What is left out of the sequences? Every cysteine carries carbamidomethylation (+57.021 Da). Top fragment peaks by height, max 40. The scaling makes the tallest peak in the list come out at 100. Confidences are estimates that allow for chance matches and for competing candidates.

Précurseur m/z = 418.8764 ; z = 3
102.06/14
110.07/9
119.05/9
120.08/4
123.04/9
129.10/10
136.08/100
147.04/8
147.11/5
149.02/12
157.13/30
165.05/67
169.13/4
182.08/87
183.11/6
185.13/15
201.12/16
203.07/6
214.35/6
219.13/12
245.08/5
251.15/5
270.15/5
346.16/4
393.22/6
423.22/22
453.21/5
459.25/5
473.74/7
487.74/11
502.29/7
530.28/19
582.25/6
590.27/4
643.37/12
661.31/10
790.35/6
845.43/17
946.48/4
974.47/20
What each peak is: 182.08: y1, 185.13: b2, 393.22: b4, 530.28: b5, 643.37: b6, 845.43: b8, 423.22: b8^2, 974.47: b9, 487.74: b9^2, 157.13: a2, 502.29: a5, 946.48: a9, 183.11: int. IS-H2O, 201.12: int. IS, 203.07: int. SD, 245.08: int. DE, 251.15: int. HI, 346.16: int. AHH, 453.21: int. HISD, 459.25: int. LAHH, 102.06: E immonium, 110.07: H immonium, 136.08: Y immonium
Ranked matches:
- ALAHHISDEVY	0.99
Precursor mass error: +2.6 ppm
Bond coverage: 7 of 10
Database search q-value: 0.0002
Protein match: Tol-Pal system protein TolB (tolB, Q5ZV69)
Location: 130-140
Neutral mass: 1253.607 Da

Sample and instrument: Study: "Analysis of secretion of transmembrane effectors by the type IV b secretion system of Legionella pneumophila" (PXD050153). Sample organism: Legionella pneumophila. The digest was prepared with trypsin. For these measurements the instrument was Q Exactive and fragmentation was done by HCD.